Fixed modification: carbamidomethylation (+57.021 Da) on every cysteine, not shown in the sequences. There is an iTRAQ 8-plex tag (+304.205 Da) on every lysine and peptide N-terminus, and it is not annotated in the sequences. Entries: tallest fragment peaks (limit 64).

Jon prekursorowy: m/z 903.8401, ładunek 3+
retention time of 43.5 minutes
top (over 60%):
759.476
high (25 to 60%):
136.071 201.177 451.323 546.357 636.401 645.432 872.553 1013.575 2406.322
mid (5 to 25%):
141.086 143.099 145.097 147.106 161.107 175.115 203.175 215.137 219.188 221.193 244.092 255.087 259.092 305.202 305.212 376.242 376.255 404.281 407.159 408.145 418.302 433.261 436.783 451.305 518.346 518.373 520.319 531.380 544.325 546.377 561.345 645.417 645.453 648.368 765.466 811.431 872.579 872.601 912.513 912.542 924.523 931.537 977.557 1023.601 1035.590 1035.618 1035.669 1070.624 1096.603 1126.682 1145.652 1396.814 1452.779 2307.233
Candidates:
- AGLVNLYQDSSMLTFEGQK (0.99)
PTMs: only the fixed ones; Calculated monoisotopic mass: 2708.4305 Da; Precursor mass error: +25.1 ppm; Intensity explained: 36%; Bond coverage: 11 of 18; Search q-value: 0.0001; Taxon: Arachis hypogaea; Observed mass: 2708.498 Da; Residues whose order the peaks leave open: G2-L3, Q8-S11, M12-L13, F15-E16, G17-Q18
Assigned peaks: 451.323 (y1) | 636.401 (y3) | 912.513 (y5) | 1013.575 (y6) | 376.255 (b1) | 546.357 (b3) | 645.417 (b4) | 759.476 (b5) | 872.553 (b6) | 1035.618 (b7) | 1452.779 (b11) | 1145.652 (b8-H2O) | 518.373 (a3) | 407.159 (int YQD) | 305.212 (intact tag)

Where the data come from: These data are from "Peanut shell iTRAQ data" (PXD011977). Biological source: Arachis hypogaea. Sample conditions: run type: fraction series; material: shell; extract: high-pH reversed-phase peptide fraction; itraq channels: mixed treatment conditions. Enzyme: trypsin. MS/MS acquired on TripleTOF 5600.